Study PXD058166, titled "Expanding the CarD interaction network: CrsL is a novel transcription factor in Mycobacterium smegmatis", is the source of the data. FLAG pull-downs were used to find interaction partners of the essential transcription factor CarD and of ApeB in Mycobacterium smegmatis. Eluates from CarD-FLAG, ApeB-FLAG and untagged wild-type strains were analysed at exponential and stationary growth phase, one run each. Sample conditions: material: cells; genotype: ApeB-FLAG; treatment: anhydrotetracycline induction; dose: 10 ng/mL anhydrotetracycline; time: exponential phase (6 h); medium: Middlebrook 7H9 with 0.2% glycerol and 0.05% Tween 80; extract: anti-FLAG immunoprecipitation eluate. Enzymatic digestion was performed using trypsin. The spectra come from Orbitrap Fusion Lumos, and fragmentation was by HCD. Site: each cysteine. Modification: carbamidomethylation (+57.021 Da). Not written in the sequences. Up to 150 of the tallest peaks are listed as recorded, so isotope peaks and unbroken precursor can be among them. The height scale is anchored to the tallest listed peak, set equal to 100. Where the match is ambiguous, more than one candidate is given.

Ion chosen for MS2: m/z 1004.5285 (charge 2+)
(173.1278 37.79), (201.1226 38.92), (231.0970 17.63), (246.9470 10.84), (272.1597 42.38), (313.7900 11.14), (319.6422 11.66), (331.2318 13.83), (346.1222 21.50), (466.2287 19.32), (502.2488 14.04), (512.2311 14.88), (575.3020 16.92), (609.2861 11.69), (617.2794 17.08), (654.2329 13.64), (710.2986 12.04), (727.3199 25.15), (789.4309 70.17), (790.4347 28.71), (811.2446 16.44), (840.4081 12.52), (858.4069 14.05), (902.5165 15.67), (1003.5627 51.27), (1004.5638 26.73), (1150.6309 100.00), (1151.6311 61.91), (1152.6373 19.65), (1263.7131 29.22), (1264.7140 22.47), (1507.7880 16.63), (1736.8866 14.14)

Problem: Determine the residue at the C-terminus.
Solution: Lysine, K.

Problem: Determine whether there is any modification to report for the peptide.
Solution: No, there is none to report.

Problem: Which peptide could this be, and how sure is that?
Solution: SLATEDQIFTITLDEALK
Assignment confidence: secure, 99%

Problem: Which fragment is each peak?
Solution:
m/z 173.1278: a2
m/z 201.1226: b2
m/z 231.0970: int. TE
m/z 272.1597: b3
m/z 331.2318: y3
m/z 346.1222: int. TED
m/z 502.2488: b5
m/z 575.3020: y5
m/z 617.2794: b6
m/z 727.3199: b7-H2O
m/z 789.4309: y7
m/z 790.4347: y7 13C
m/z 840.4081: b8-H2O
m/z 902.5165: y8
m/z 1150.6309: y10
m/z 1151.6311: y10 13C
m/z 1152.6373: y10 13C2
m/z 1263.7131: y11
m/z 1264.7140: y11 13C
m/z 1736.8866: y15

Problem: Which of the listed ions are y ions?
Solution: y3, y5, y7, y8, y10, y11 and y15.

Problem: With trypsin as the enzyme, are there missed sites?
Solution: No site was missed.

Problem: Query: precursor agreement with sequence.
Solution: From the calculated m/z, 1004.5279, an error of +0.6 ppm follows.